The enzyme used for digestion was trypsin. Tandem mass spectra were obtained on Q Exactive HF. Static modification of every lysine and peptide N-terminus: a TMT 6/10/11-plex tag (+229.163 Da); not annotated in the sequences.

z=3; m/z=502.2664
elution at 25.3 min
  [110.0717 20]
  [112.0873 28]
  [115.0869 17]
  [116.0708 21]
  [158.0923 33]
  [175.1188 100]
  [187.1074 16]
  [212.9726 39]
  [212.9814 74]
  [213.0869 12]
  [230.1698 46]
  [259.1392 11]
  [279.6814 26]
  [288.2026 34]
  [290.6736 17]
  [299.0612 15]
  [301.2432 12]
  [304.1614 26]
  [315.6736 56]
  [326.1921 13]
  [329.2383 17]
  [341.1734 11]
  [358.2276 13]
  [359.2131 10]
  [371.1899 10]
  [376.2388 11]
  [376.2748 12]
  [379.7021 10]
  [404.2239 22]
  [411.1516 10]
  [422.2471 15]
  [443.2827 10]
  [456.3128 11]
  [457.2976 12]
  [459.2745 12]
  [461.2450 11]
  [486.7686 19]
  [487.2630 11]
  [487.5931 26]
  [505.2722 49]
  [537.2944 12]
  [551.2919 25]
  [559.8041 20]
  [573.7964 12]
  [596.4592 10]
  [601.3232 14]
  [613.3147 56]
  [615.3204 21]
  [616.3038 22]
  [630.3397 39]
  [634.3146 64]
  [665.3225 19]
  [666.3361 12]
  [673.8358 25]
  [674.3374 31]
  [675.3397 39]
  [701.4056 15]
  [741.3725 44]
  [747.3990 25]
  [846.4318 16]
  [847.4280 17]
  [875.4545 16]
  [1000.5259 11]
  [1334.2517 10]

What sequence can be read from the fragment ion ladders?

The precursor is at m/z 502.2664, its charge is 3+, and its neutral mass is 1503.777 Da.

Series: y; read from: C-terminus; start: water plus a proton (19.018):
y1 175.1188: +156.1010 = R
y3 404.2239: +229.1051 = a gap that may be Q + T (this step gives no order)
y4 505.2722: +101.0483 = T
y5 634.3146: +129.0424 = E
y6 747.3990: +113.0844 = L/I
y7 875.4545: +128.0555 = Q
Whole peptide (MH+) minus the last y ion: 629.33 = a gap of unknown composition

b series | from N-terminus | start H+ (1.007):
b1 359.2131: +358.2058 = E with the terminal +229.16
b3 630.3397: +271.1266 = a gap that may be D + R (this step gives no order)
b ion 1000.5259: +370.1862 = a gap of unknown composition

Sequence with mass gaps: E<271.1266>QLET<229.1051>R. Mass does not tell L from I, so L stands for either.

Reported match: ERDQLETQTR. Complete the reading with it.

Gap 271.1266 -> RD (271.128)
Gap 229.1051 -> QT (229.106)
The whole peptide comes to 1503.784 Da, against 1503.777 measured.

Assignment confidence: near certain
Fragment annotation: 112.0873 = imm. R-NH3; 158.0923 = y1-NH3; 175.1188 = y1; 230.1698 = cleaved tag; 259.1392 = y2-NH3; 315.6736 = b3++; 359.2131 = b1; 371.1899 = b4-NH3++; 379.7021 = b4++; 404.2239 = y3; 487.2630 = y4-H2O; 505.2722 = y4; 551.2919 = b7++; 573.7964 = y9++; 613.3147 = b3-NH3; 615.3204 = b8++; 616.3038 = y5-H2O; 630.3397 = b3; 634.3146 = y5; 741.3725 = b4-NH3; 747.3990 = y6; 875.4545 = y7; 1000.5259 = b6